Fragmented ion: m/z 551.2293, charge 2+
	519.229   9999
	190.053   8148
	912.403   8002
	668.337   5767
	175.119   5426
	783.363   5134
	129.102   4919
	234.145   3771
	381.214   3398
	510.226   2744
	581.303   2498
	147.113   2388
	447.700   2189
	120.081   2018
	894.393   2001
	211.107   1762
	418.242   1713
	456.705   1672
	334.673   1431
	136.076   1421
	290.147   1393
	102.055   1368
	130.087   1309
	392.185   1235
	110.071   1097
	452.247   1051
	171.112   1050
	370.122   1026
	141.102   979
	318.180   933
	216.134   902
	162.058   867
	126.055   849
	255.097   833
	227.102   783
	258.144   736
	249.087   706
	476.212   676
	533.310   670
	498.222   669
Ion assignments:
immonium E: 102.055
immonium Y: 136.076
a1: 162.058
y1: 175.119
b1: 190.053
b2-CH4SO: 255.097
y2: 290.147
y5^2: 334.673
b3-CH4SO: 370.122
y6^2: 392.185
y3: 418.242
y7-H2O^2: 447.700
y7^2: 456.705
p-CH4SO^2: 519.229
y4: 581.303
y5: 668.337
y6: 783.363
y7-H2O: 894.393
y7: 912.403
Peptide candidates: {"(+42.01)-M(+15.99)EDSYKDR": "secure"}
Mass error: -0.4 ppm
Intensity explained: 65%
Protein match: Synaptic vesicle glycoprotein 2C (Sv2c, Q69ZS6)
Residues: 1-8
Organism: Mus musculus
Residues whose order the peaks leave open: none

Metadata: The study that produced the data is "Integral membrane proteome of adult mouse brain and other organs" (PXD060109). The sample analysed here came from Mus musculus. The sample: genotype: wild type; material: forebrain; extract: integral membrane fraction (carbonate-extracted); time: adult. The sample was digested using trypsin.